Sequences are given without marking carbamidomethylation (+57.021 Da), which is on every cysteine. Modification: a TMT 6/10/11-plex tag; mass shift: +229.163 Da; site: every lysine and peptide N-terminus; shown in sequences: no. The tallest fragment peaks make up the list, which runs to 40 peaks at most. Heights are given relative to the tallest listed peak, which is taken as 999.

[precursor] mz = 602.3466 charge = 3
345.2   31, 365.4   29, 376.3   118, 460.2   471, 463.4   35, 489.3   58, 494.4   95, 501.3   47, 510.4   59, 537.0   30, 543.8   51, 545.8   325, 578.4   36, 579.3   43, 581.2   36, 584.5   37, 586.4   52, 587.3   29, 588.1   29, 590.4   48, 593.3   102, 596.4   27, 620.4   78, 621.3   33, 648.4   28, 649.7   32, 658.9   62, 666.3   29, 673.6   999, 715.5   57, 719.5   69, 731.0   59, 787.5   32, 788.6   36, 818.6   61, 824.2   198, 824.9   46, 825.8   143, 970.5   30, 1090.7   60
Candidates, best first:
#1 DDLREEVVMLK | high, 99%
Formula: C73[13C]8H139N17[15N]2O24S | Precursor mass error: +0.5 ppm | Share of listed intensity explained: 63% | Bonds covered: 8 of 10 | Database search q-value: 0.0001 | Protein match: Isoform 4 of Leucine-rich repeat flightless-interacting protein 1 (LRRFIP1, Q32MZ4-4) | Location: 425-435 | Taxon: Homo sapiens | Neutral mass: 1804.018 Da | Residues whose order the peaks leave open: L3-R4
Identified fragments: 345.2 b1 | 365.4 b4^2 | 376.3 y1 | 460.2 b2 | 489.3 y2 | 494.4 b6^2 | 543.8 b7^2 | 593.3 b8^2 | 620.4 y3 | 621.3 y3 isotope | 658.9 b9^2 | 673.6 y9^2 | 715.5 b10^2 | 719.5 y4 | 731.0 y10^2 | 818.6 y5 | 970.5 b6-17

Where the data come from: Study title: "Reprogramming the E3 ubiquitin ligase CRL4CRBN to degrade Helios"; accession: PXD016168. Species of origin: Homo sapiens. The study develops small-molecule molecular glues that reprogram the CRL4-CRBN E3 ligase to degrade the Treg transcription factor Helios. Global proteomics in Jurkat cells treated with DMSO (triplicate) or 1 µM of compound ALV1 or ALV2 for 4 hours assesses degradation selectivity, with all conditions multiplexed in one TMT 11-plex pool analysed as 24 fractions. Urea lysis, reduction/alkylation, methanol/chloroform precipitation, LysC/trypsin digestion, TMT 11-plex labelling, high-pH reversed-phase fractionation into 24 pooled fractions; nanoLC 190 min gradient on Orbitrap Fusion Lumos. Sample details: run type: fraction series; strain: Jurkat; material: cells; health: T-cell acute lymphoblastic leukemia cell line; time: 4 hours; tmt channels: vehicle (DMSO) x3, ALV1 1 µM, ALV2 1 µM; fraction: 17. Digestion was done with trypsin. Note that the data were acquired on Orbitrap Fusion Lumos with CID fragmentation. MS2 resolution: low (0.5 m/z tolerance).